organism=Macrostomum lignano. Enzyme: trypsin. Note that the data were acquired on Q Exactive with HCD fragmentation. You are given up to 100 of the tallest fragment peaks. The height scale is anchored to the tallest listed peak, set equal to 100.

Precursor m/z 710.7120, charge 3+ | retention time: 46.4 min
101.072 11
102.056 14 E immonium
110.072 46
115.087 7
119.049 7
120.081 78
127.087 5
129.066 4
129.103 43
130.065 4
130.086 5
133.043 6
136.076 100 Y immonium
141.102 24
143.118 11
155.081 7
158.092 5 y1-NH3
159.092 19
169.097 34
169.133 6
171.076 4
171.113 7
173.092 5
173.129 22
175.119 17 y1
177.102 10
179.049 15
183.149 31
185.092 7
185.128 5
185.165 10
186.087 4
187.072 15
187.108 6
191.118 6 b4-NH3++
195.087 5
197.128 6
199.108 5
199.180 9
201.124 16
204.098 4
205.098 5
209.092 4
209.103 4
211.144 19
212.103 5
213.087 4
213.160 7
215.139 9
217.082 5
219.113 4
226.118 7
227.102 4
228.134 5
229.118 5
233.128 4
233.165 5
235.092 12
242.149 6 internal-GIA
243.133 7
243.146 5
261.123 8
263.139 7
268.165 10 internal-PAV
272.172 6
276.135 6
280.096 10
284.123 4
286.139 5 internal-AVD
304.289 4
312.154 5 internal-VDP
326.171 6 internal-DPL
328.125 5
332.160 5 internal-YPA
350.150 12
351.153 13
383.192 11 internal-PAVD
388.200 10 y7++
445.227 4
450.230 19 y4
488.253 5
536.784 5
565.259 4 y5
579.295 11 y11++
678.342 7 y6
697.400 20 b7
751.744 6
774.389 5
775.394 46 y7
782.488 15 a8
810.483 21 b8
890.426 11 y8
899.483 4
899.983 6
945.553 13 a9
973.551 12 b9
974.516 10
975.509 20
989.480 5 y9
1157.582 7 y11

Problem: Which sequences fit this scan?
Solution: RGIAELGIYPAVDPLDSTSR, probability 0.99

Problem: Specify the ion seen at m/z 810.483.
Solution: m/z 810.483 is assigned as b8, that is, the first 8 residues (RGIAELGI), charge 1+.

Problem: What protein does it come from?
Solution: ATP synthase subunit beta (A0A1I8ILV0), residues 693 to 712; it is shared, with other genes numbering 8.

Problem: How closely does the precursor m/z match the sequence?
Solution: The calculated m/z equals 710.7112; accordingly, the error equals +1.2 ppm.

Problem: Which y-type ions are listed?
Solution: y1, y4, y5, y6, y7, y8, y9 and y11.